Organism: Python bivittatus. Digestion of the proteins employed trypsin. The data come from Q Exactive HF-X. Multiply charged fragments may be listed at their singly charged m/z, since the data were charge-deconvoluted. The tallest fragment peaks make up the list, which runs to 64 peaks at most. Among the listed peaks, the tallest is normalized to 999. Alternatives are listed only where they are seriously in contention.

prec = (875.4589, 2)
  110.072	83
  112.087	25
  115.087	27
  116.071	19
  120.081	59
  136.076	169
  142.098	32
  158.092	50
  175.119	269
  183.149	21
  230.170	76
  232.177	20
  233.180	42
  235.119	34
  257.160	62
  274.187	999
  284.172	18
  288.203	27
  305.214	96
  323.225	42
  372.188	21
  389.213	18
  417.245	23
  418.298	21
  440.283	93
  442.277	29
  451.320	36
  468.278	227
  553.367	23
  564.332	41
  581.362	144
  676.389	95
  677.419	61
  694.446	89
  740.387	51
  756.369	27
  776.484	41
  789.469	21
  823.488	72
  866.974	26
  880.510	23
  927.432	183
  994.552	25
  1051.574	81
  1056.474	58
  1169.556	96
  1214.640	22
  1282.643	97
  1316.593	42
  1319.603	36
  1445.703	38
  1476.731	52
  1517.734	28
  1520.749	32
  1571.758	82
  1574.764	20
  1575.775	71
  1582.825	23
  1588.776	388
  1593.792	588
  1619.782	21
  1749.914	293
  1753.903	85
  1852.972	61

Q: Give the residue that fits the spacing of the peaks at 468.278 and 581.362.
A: The residue matching the gap of 113.084 is leucine or isoleucine (L/I), residue mass 113.084.

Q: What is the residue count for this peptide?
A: It contains 12 residues.

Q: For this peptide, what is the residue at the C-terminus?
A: R, arginine.

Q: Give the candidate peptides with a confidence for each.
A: (+304.21)-YILEGNGYFDVR (0.99)

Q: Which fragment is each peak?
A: imm(R-NH3) (112.09), imm(F) (120.08), imm(Y) (136.08), y1-NH3 (158.09), y1 (175.12), y2-NH3 (257.16), y2 (274.19), cleaved tag (305.21), y3-NH3 (372.19), y3 (389.21), a1 (440.28), b1 (468.28), a2 (553.37), b2 (581.36), b3 (694.45), y6 (756.37), b4 (823.49), b5 (880.51), y8 (927.43), b6 (994.55), b7 (1051.57), y9 (1056.47), y10 (1169.56), b8 (1214.64), y11 (1282.64), b10 (1476.73), precursor (1749.91)

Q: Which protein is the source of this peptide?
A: acireductone dioxygenase (Fe(2+)-requiring) (ADI1, A0A9F2NQ64), residues 34 to 45.

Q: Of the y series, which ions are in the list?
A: y1, y2, y3, y6, y8, y9, y10 and y11.